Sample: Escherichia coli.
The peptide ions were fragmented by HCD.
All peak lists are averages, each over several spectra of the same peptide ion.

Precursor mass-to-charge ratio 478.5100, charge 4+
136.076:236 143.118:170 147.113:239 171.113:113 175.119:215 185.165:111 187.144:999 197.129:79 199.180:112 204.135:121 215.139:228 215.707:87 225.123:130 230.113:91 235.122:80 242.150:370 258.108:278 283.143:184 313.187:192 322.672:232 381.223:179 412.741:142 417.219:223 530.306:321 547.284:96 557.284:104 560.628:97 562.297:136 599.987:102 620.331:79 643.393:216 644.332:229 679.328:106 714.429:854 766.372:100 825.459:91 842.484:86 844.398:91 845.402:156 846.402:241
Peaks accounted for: y1 (147.11) | a2 (187.14) | b2-H2O (197.13) | y2 (204.14) | b2 (215.14) | y10^2 (557.28) | y16^3 (599.99) | y6 (620.33)
Assignment: LTQDKIVLENHTDISGK
Match confidence: probable
Modified residues: none
Source protein: Magnesium-transporting ATPase, P-type 1 (mgtA, P0ABB8)
Residues: 378-394
Order not fixed by the main ion series: Q3-V7, L8-H11, T12-S15